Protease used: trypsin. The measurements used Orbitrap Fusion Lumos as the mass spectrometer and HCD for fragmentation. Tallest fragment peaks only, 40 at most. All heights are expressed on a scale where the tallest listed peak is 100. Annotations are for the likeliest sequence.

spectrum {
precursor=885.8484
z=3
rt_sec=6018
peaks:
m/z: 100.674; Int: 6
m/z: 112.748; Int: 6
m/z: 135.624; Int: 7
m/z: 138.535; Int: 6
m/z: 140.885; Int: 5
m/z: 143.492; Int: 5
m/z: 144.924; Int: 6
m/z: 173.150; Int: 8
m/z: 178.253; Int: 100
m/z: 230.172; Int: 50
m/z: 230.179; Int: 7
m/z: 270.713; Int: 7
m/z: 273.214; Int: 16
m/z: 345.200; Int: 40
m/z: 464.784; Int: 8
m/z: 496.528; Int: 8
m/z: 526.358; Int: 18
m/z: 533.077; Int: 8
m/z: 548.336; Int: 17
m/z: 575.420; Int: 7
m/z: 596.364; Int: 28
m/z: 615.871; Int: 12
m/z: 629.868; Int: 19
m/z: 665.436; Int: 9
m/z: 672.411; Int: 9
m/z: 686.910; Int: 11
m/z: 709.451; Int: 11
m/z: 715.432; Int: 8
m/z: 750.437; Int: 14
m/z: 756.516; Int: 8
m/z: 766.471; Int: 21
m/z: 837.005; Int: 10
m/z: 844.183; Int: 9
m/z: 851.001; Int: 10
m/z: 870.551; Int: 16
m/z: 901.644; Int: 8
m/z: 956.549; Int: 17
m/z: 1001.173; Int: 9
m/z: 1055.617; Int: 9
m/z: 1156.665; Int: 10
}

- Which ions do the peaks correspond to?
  [(596.364, "y3 +GYK(+229.16)"), (709.451, "y4 +I"), (766.471, "y5 +G"), (956.549, "y6 +W(+3.99)"), (1055.617, "y7 +V"), (1156.665, "y8 +T"), (345.200, "b1 +(+229.16)-D"), (870.551, "b4 +PAK(+229.16)"), (548.336, "b6^2+ +PQ"), (629.868, "b7^2+ +Y"), (750.437, "b9^2+ +IQ"), (526.358, "int. PAK(+229.16)"), (230.172, "intact tag")]

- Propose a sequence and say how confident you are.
  (+229.16)-DPAK(+229.16)PQYIQTVW(+3.99)GIGYK(+229.16)
Estimated confidence: strong, 90%

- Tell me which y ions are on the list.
  y3, y4, y5, y6, y7 and y8.